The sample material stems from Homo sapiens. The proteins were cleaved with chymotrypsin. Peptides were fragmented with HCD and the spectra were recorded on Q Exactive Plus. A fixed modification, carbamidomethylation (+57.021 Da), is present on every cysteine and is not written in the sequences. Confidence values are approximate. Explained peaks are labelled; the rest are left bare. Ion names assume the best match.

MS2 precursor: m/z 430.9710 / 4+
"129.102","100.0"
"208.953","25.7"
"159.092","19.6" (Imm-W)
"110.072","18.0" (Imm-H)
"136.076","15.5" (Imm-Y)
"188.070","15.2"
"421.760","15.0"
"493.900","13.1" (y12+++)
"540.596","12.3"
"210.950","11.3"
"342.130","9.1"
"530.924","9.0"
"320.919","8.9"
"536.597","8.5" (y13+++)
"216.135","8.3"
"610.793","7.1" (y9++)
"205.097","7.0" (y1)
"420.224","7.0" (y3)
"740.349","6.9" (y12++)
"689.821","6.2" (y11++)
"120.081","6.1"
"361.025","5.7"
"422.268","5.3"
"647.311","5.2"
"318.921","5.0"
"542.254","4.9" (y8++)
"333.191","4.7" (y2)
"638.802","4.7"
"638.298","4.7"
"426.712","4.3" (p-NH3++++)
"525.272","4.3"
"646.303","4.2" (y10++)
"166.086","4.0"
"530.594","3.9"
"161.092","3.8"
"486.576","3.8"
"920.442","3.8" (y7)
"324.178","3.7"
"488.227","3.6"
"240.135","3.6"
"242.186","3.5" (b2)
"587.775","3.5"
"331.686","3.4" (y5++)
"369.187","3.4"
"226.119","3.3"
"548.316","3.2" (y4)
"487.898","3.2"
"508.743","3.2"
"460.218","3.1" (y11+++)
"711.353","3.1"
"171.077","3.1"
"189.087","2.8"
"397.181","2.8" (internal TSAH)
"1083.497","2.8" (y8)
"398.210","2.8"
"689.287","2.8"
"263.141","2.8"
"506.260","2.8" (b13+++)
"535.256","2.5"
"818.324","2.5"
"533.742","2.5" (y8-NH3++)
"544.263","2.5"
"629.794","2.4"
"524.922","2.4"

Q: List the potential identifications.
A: IKTSAHYEENKSKW
Probability: 0.99